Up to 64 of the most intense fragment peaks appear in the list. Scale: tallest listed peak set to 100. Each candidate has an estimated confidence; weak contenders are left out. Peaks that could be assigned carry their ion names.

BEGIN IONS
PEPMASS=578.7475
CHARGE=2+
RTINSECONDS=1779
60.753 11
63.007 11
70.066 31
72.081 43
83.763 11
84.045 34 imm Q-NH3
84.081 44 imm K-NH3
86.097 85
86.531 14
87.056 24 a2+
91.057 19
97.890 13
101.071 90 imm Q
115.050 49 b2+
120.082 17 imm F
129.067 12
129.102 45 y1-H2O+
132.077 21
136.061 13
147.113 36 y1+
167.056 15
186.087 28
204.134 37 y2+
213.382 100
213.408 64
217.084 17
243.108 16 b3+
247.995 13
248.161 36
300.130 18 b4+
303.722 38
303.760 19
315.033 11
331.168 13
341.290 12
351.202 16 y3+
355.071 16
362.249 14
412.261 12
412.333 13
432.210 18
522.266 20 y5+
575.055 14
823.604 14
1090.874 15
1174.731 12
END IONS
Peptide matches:
  GGQGGM(ox)MGNFGK [toss-up, 50%]
  GGQGGMM(ox)GNFGK [toss-up, 50%]
Source protein: ATP-dependent zinc metalloprotease FtsH (ftsH, A0ABN9YVI6) | Location: 162-173

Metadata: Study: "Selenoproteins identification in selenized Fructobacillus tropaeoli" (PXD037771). The specimen is from Fructobacillus tropaeoli. Conditions of this sample: strain: CRL 2034; material: cell-free extract; medium: MRSf; time: 24 h growth; extract: size-exclusion chromatography selenium peak fraction, trypsin digest. Digestion of the proteins employed trypsin. Instrument used: Q Exactive HF. Fragmentation used: HCD.